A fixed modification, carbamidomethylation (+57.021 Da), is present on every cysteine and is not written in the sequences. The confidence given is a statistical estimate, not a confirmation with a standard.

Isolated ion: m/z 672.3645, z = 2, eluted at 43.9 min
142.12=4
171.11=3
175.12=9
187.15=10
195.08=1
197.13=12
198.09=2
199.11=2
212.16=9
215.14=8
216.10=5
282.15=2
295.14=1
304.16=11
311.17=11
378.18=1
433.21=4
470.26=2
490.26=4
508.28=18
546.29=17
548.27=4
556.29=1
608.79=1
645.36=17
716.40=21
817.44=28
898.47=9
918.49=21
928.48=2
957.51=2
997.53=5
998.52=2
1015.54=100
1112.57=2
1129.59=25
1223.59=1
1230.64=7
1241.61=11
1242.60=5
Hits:
1. ITNPTTAVLEER | confident
Modifications: none
Explained intensity: 83%
Organism: Brucella abortus
Residues the ladder does not order: E11-R12
Labelled peaks: 1015.54 [y9] | 817.44 [y7] | 1129.59 [y10] | 918.49 [y8] | 716.40 [y6] | 508.28 [y9++] | 546.29 [y4] | 645.36 [y5] | 197.13 [b2-H2O] | 311.17 [b3-H2O] | 304.16 [y2] | 187.15 [a2] | 215.14 [b2] | 1230.64 [y11] | 216.10 [internal TN] | 997.53 [y9-H2O] | 433.21 [y3] | 171.11 [internal AV] | 998.52 [y9-NH3] | 198.09 [internal TN-H2O] | 199.11 [internal PT] | 470.26 [internal PTTAV] | 1112.57 [y10-NH3] | 556.29 [y10-H2O++]

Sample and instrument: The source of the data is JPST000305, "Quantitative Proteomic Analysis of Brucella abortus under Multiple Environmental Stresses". Taxonomy: Brucella abortus. Experimental condition: strain: 104-M; material: cells. The protease here was trypsin. Measured on Q Exactive.